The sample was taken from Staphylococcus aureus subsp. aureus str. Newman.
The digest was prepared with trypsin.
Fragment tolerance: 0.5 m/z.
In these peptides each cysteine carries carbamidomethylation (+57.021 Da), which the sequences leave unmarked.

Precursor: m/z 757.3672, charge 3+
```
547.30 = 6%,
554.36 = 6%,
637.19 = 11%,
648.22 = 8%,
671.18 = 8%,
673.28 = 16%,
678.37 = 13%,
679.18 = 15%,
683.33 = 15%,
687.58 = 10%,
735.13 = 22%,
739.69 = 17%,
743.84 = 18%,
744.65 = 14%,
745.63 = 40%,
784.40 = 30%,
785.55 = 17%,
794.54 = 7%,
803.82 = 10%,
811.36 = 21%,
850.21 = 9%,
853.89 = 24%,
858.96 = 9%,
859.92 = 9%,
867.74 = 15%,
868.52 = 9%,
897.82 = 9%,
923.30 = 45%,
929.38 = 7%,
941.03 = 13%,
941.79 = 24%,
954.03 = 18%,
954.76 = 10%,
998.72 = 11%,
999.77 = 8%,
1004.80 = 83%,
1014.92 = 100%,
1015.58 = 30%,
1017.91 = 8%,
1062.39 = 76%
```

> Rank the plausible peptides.
1. FYHVPDGITIETLTEKYDE [99%]

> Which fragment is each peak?
554.36 y4; 683.33 y5 +E; 784.40 y6 +T; 547.30 b4; 929.38 b8; 637.19 b11^2 +TIE; 687.58 b12^2 +T; 743.84 b13^2 +L; 794.54 b14^2 +T; 858.96 b15^2 +E; 923.30 b16^2 +K; 1004.80 b17^2 +Y; 735.13 b13-H2O^2; 850.21 b15-H2O^2; 1062.39 y18^2 or b18^2; 785.55 y6+i

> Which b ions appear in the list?
b4, b8, b11, b12, b13, b14, b15, b16 and b17.